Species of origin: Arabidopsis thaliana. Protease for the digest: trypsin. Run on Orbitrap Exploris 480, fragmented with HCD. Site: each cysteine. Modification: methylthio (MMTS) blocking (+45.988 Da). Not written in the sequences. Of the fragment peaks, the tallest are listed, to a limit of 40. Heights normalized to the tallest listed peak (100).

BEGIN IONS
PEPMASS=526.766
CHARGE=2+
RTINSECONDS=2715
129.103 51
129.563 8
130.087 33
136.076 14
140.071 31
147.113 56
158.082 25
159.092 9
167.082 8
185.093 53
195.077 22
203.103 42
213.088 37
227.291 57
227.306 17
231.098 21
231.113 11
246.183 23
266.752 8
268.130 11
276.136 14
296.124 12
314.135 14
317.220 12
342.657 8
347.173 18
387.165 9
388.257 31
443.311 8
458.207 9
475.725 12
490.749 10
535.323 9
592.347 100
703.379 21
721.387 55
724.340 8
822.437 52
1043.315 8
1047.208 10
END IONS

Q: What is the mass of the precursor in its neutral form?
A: Neutral mass: 1051.517 Da; formula: (m/z − 1.00728) × 2.

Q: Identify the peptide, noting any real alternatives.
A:
1) ETTEGFAAVK (confidence 0.99)

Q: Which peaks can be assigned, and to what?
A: 129.103 y(1)-H2O, 130.087 y(1)-NH3, 147.113 y(1), 203.103 a(2), 213.088 b(2)-H2O, 231.098 b(2), 246.183 y(2), 276.136 internal-GFA, 314.135 b(3)-H2O, 317.220 y(3), 347.173 internal-GFAA, 388.257 y(4), 535.323 y(5), 592.347 y(6), 703.379 y(7)-H2O, 721.387 y(7), 822.437 y(8)

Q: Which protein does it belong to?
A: UDP-glucose 6-dehydrogenase 3 (UGD3, Q9LF33), residues 180 to 189.

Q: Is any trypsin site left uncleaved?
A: Missed sites: 0.

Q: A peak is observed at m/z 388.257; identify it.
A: Peak at m/z 388.257, assigned y(4): the last 4 residues (AAVK), charge 1+.